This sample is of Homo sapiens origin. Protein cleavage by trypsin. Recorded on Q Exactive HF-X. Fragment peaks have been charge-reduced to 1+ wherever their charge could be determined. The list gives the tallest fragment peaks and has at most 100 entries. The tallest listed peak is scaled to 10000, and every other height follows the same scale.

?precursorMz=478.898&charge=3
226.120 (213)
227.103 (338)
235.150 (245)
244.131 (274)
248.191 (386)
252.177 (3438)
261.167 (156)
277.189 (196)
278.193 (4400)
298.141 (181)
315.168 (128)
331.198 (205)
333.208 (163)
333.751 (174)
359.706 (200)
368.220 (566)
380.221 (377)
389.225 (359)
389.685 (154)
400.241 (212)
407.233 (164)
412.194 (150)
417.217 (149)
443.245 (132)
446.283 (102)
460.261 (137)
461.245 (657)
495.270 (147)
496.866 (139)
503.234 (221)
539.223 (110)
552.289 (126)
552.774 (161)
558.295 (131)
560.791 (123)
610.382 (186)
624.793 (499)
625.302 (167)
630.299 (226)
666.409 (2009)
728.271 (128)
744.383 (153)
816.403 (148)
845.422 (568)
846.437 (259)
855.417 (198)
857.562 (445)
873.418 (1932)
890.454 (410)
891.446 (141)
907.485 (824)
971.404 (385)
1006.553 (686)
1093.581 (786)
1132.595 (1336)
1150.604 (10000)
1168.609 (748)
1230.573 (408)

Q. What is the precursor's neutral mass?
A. Neutral mass: 1433.672 Da; formula: (m/z − 1.00728) × 3.

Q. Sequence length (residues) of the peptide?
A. 13 amino acid residues.

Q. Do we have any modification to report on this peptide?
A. Yes: phosphorylation on S8, a heavy SILAC label on R10 and a heavy SILAC label on R13.

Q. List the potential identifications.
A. SVGSVGDS(ph)PR(+6)EPR(+6) - 99%

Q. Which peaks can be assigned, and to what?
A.
226.120: b3-H2O
227.103: internal-EP
244.131: b3
261.167: y2-NH3
278.193: y2
368.220: y6-H3PO4^2+
389.225: y3-H2O
407.233: y3
503.234: y8^2+
552.774: y9^2+
624.793: y11^2+
666.409: y5
907.485: y8-H3PO4
1006.553: y9-H3PO4
1093.581: y10-H3PO4
1150.604: y11-H3PO4
1230.573: y11-H2O

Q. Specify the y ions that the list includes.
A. y2, y3, y5, y8, y9 and y11.

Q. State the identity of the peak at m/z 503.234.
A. m/z 503.234 is labelled y8^2+, which refers to the last 8 residues (GDSPREPR), charge 2+.

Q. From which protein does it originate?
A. Zinc finger CCCH domain-containing protein 3 (ZC3H3, Q8IXZ2), residues 204 to 216.

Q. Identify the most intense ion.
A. m/z 1150.604 = y11-H3PO4; the last 11 residues (GSVGDSPREPR), charge 1+ after loss of phosphoric acid.